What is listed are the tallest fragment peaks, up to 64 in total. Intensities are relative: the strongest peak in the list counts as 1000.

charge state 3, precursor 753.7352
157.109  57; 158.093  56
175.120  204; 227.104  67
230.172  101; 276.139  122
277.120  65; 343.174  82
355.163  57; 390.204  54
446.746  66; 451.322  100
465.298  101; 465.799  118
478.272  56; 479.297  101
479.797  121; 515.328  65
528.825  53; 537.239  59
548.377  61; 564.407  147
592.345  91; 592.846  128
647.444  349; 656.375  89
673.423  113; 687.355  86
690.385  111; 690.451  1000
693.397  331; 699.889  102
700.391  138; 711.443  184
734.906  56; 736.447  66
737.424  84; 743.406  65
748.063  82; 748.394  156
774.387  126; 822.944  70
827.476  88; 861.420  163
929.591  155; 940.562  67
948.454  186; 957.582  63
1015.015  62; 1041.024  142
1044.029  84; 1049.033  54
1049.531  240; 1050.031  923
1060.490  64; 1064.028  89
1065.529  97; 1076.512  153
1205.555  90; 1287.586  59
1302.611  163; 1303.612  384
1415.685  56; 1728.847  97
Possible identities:
* [TMTpro]-ARPSQLPEQSSSAQQNAR: near certain, 99%
Mods: a TMTpro tag on the N-terminus; Calculated mass: 2258.1688 Da; Intensity explained: 34%; Backbone bonds with an ion: 9 of 17; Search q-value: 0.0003; From protein: Isoform 2 of Kinesin-like protein KIF2A (Kif2a, P28740-2); Residues: 90-107; Stretches of unproven order: A1-Q5, A13-A17
Fragment annotation: [(175.12, "y1 +R"), (687.36, "y6"), (774.39, "y7 +S"), (861.42, "y8 +S"), (948.45, "y9 +S"), (1076.51, "y10 +Q"), (1205.56, "y11 +E"), (1302.61, "y12 +P"), (1415.69, "y13 +L"), (957.58, "b6"), (479.30, "b6 2+"), (592.35, "b8 2+ +PE"), (656.38, "b9 2+ +Q"), (699.89, "b10 2+ +S"), (743.41, "b11 2+ +S"), (157.11, "y1-H2O"), (158.09, "y1-NH3"), (343.17, "y3-NH3"), (515.33, "b2-NH3"), (827.48, "b5-NH3"), (940.56, "b6-NH3"), (929.59, "a6"), (748.06, "parent-NH3 3+"), (355.16, "int. PEQ"), (479.80, "b6 2+ iso1"), (592.85, "b8 2+ iso1"), (700.39, "b10 2+ iso1"), (748.39, "parent-NH3 3+ iso1")]

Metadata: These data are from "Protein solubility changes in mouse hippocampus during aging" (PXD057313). Species: Mus musculus. Conditions of this sample: run type: fraction series; material: hippocampus; fraction: 27. Cleavage enzyme: trypsin. Fragmentation by HCD; spectra measured on Orbitrap Exploris 480.